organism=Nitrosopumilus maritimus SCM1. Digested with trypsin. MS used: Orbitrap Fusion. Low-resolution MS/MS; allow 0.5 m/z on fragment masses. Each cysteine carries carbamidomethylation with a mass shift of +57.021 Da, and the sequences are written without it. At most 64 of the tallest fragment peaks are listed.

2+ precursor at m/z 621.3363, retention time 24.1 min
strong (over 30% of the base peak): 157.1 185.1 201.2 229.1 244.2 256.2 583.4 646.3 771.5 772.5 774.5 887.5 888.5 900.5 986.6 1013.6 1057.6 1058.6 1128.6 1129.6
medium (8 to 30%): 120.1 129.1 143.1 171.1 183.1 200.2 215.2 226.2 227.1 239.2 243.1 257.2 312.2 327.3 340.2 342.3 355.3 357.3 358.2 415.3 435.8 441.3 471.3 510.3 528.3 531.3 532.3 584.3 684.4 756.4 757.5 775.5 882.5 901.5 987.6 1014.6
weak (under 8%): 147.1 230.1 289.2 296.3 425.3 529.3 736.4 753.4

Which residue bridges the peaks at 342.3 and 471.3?
The spacing comes out at 129.0. That corresponds to glutamate (E), residue mass 129.0.

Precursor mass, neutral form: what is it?
1240.658 Da, obtained as 2 × (m/z − 1.00728).

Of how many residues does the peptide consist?
Its length is 11 residues.

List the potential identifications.
IDLESTPEIPK
Confidence: almost certain, 99%

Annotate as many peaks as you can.
- 129.1: y1-H2O
- 147.1: y1
- 201.2: a2
- 226.2: y2-H2O
- 229.1: b2
- 244.2: y2
- 340.2: y3-NH3
- 342.3: b3
- 357.3: y3
- 471.3: b4
- 583.4: y5
- 584.3: y5 iso1
- 684.4: y6
- 753.4: y7-H2O
- 756.4: b7
- 771.5: y7
- 772.5: y7 iso1
- 882.5: y8-H2O
- 900.5: y8
- 901.5: y8 iso1
- 1013.6: y9
- 1014.6: y9 iso1
- 1128.6: y10
- 1129.6: y10 iso1

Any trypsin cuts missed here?
It has none.